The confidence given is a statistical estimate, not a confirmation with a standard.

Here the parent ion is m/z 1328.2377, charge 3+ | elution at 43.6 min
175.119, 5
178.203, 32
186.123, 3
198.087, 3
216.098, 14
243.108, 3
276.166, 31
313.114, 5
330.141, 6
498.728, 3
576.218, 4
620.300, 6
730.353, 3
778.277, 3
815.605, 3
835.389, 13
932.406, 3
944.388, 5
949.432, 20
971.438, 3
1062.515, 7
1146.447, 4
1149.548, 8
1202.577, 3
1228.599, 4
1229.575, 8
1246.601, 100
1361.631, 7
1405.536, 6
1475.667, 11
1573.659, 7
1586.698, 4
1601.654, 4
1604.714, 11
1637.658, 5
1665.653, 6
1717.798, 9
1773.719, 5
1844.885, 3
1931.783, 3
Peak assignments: y(1) +R (175.119), y(2) +T (276.166), y(5) +TQD (620.300), y(7) +SQ (835.389), y(8) +N (949.432), y(9) +I (1062.515), y(10) +S (1149.548), y(11) +P (1246.601), y(12) +D (1361.631), y(13) +N (1475.667), y(14) +E (1604.714), y(15) +L (1717.798), b(2) +SQ (216.098), b(3) +N (330.141), b(15) (1665.653), y(6)-H2O (730.353), y(8)-NH3 (932.406), y(11)-H2O (1228.599), y(11)-NH3 (1229.575), y(14)-H2O (1586.698), b(2)-H2O (198.087), b(3)-NH3 (313.114), b(13)-CH4SO (1405.536), b(15)-CH4SO (1601.654), a(15) (1637.658), QN internal (243.108)
Peptide: SQNTNM(ox)SDSGC(cam)RDPVGDSQNVLENDPSINSQTQDTR (prob. 90%)
Mods: oxidation on M6 and carbamidomethylation on C11
Explained intensity: 79%
Species: Mus musculus
Residues the ladder does not order: S1-Q2, T4-V15, G16-V21, S30-Q31, T32-D34

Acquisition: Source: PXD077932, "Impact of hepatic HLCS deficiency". This sample is of Mus musculus origin. Recorded for this sample: run type: fraction series; material: liver; genotype: Hlcs floxed; time: 24 h fasted; tmt mix: eGFP-injected control and iCre-injected Hlcs liver knockout; fraction: 12. Cleavage enzyme: trypsin. The fragmentation method was HCD, and the measurements were made on Orbitrap Fusion Lumos.